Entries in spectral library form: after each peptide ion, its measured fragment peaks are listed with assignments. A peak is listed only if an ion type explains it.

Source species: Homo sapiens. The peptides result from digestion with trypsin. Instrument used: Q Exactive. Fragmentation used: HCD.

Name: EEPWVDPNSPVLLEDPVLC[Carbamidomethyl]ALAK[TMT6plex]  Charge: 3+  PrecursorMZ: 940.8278
(447.314,999) y2
(376.276,697) y1
(560.398,556) y3
(498.236,464) internal PWVD
(791.466,445) y5
(631.435,431) y4
(284.140,395) internal PW
(169.134,337) internal PV-CO
(197.129,309) internal PV
(230.171,285) tag ion
(256.145,233) internal PW-CO
(904.550,224) y6
(299.136,177) internal PNS
(310.213,174) internal PVL
(1100.671,172) y8
(345.160,157) internal LC[Carbamidomethyl]A
(383.208,126) internal PWV
(495.257,118) internal PNSPV
(667.367,118) internal PVLLED
(312.156,105) internal VDP
(212.103,88) internal PN
(608.341,85) internal PNSPVL
(232.076,82) internal C[Carbamidomethyl]A
(414.163,75) internal DPNS
(259.093,72) b2
(274.122,70) internal LC[Carbamidomethyl]
(641.294,66) b5
(338.135,65) b3-H2O
(358.162,65) internal LED
(159.092,63) W immonium
(199.181,62) internal LL-CO
(227.176,60) internal LL
(425.240,56) internal DPVL
(213.088,55) internal DP
(471.245,54) internal LLED
(204.081,54) internal C[Carbamidomethyl]A-CO
(524.214,52) b4-H2O
(284.160,49) internal SPV
(266.151,45) internal SPV-H2O
(185.092,42) internal SP
(542.227,42) b4
(423.297,41) internal PVLL
(397.245,41) internal SPVL
(1215.694,41) y9
(552.340,41) internal PVLLE
(231.098,40) a2
Match probability: 0.99

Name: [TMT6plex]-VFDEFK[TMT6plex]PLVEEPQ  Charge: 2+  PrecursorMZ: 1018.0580
(230.170,999) tag ion
(244.129,753) y2
(612.855,577) b6^2+
(591.334,510) b3
(831.978,462) b10^2+
(717.923,433) b8^2+
(329.239,358) b1
(147.076,290) y1
(896.498,270) b11^2+
(767.458,268) b9^2+
(301.244,247) a1
(1224.702,241) b6
(720.376,216) b4
(867.446,180) b5
(661.380,115) b7^2+
(634.376,102) internal EFK[TMT6plex]
(1196.708,100) a6
(476.307,92) b2
(227.103,89) y2-NH3
(211.144,85) internal PL
(839.451,69) a5
(692.382,57) a4
(1434.835,56) b8
(568.298,54) internal PLVEE
(1533.909,53) b9
(1792.000,47) b11
(1662.949,47) b10
(1406.849,43) a8
(310.212,42) internal PLV
(1321.763,39) b7
Match probability: 0.99

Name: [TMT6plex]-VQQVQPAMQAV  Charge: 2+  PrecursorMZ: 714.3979
(812.484,999) b5
(585.356,795) b3
(684.425,632) b4
(169.097,362) internal PA
(457.297,270) b2
(980.573,264) b7
(230.170,183) tag ion
(299.172,161) y3-H2O
(329.239,157) b1
(784.489,156) a5
(656.430,154) a4
(260.106,152) internal MQ
(141.102,148) internal PA-CO
(428.196,116) internal QPAM
(557.362,88) a3
(300.138,84) internal PAM
(1111.613,83) b8
(301.244,68) a1
(952.579,67) a7
(331.144,67) internal AMQ
(200.104,57) internal QA
(963.552,57) b7-NH3
(228.134,30) internal QV
(499.233,30) internal PAMQA
(297.156,29) internal QPA
(616.314,24) y6
(189.123,23) y2
(909.539,19) b6
(226.118,19) internal QP
(172.108,18) internal QA-CO
(257.124,17) internal QQ
(300.156,16) y3-NH3
Match probability: 0.99

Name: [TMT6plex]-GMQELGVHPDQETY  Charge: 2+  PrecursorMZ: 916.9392
(845.437,999) b6
(944.506,789) b7
(675.332,380) b4
(341.145,330) internal PDQ
(647.328,249) b10^2+
(1081.566,243) b8
(788.421,235) b5
(213.087,199) internal PD
(230.170,199) tag ion
(470.187,184) internal PDQE
(546.289,134) b3
(752.308,129) y6
(1053.568,120) a8
(711.357,106) b11^2+
(235.119,100) internal HP
(418.232,92) b2
(541.286,89) b8^2+
(571.237,86) internal PDQET
(258.108,84) internal QE
(287.192,50) b1
(350.146,46) internal HPD
(136.076,43) Y immonium
(518.294,40) a3
(775.879,37) b12^2+
(230.113,33) internal QE-CO
(760.419,32) a5
(244.092,23) internal DQ
(373.134,22) internal DQE
(231.097,21) internal ET
Match probability: 0.99

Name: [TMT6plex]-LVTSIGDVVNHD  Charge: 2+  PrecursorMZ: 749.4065
(915.535,999) b7
(230.170,762) tag ion
(271.103,592) y2
(343.254,419) b1
(630.403,402) b4
(1014.601,378) b8
(368.120,278) y3-NH3
(442.322,277) b2
(1113.674,220) b9
(800.504,190) b6
(543.370,188) b3
(252.109,186) internal NH
(385.146,179) y3
(253.092,175) y2-H2O
(740.900,172) precursor-NH3^2+
(743.487,97) b5
(467.187,94) y4-NH3
(1227.716,93) b10
(725.473,85) b5-H2O
(612.389,80) b4-H2O
(315.259,79) a1
(986.611,73) a8
(583.285,53) y5
Match probability: 0.99